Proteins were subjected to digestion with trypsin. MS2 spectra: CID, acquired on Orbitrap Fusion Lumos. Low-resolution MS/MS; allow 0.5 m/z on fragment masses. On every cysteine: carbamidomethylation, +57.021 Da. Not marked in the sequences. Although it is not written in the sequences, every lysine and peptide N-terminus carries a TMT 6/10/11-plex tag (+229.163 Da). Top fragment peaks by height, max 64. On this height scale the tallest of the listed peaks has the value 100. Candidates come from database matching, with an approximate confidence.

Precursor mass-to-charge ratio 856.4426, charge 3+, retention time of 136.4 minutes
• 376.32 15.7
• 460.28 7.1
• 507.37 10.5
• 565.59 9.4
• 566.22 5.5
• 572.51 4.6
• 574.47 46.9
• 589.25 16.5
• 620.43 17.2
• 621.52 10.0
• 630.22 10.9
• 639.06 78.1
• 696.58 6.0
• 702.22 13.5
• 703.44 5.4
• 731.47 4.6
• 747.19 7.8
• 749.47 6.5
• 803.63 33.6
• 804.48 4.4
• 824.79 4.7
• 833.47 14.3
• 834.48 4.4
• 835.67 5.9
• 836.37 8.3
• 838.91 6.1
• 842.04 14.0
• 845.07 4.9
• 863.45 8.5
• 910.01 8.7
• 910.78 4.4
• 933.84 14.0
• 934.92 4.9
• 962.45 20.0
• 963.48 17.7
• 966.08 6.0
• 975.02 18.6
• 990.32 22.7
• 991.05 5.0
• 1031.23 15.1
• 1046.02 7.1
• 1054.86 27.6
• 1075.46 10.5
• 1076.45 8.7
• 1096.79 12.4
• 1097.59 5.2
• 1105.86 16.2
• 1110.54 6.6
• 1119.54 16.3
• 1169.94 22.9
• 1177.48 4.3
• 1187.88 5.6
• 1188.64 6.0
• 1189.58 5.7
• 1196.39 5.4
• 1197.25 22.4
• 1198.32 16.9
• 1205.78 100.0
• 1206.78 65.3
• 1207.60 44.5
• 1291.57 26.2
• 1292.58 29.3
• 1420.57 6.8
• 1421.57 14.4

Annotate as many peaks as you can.
376.32 (y1); 507.37 (y2); 620.43 (y3); 749.47 (y4); 863.45 (y5); 574.47 (y7++); 639.06 (y8++); 696.58 (y9++); 803.63 (y11++); 933.84 (y13++); 990.32 (y14++); 1054.86 (y15++); 1119.54 (y16++); 460.28 (b2); 589.25 (b3); 833.47 (b5); 962.45 (b6); 1075.46 (b7); 1291.57 (b9); 1420.57 (b10); 910.01 (b13++); 1031.23 (b15++); 1096.79 (b16++); 731.47 (y4-H2O); 834.48 (b5 isotope); 1076.45 (b7 isotope)

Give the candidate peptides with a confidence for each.
TEELMELTDEQRNELMK
Estimated probability: 99%
Could also be: none in contention

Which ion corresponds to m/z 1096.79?
It is b16++ at m/z 1096.79: the first 16 residues (TEELMELTDEQRNELM), charge 2+.

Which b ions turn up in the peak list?
b2, b3, b5, b6, b7, b9, b10, b13, b15 and b16.

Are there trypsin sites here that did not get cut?
1 missed: after R12.